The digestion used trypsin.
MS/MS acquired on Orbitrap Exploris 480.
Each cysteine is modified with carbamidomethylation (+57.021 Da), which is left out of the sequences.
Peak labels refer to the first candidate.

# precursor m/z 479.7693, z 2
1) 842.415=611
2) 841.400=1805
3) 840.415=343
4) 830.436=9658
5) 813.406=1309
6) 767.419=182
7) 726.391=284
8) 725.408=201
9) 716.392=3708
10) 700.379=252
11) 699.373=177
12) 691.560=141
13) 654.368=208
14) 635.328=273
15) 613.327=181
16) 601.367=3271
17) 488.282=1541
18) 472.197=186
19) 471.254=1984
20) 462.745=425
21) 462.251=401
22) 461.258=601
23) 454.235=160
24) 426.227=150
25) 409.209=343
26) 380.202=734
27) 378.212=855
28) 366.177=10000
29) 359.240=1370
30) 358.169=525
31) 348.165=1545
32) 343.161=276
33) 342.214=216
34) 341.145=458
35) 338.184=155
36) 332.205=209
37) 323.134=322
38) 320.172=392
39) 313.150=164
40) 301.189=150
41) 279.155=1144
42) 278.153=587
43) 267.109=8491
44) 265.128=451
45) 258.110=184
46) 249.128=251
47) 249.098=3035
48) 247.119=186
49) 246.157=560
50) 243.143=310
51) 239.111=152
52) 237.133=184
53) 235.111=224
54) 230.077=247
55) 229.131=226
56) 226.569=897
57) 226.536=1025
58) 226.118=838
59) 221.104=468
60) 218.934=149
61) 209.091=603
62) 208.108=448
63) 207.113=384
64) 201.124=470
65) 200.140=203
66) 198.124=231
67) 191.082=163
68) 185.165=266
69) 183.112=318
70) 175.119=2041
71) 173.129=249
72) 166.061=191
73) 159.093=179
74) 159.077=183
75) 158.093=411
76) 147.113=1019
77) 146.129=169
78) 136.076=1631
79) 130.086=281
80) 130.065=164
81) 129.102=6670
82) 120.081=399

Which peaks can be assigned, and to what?
175.119 is y1+, 246.157 is y2+, 359.240 is y3+, 488.282 is y4+, 601.367 is y5+, 301.189 is y5++, 716.392 is y6+, 830.436 is y7+, 243.143 is b2+, 358.169 is b3+, 471.254 is b4+, 158.093 is y1-NH3+, 229.131 is y2-NH3+, 342.214 is y3-NH3+, 699.373 is y6-NH3+, 813.406 is y7-NH3+, 226.118 is b2-NH3+, 341.145 is b3-NH3+, 454.235 is b4-NH3+, 343.161 is int NDL

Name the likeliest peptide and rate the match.
KNDLELAR (prob. 99%)

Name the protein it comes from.
Phosphoglycerate kinase (pgk, H9UA74), residues 125 to 132.

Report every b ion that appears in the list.
b2, b3 and b4.

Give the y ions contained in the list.
y1, y2, y3, y4, y5, y6 and y7.

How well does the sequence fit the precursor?
The calculated m/z comes out at 479.7694, for an error of -0.3 ppm.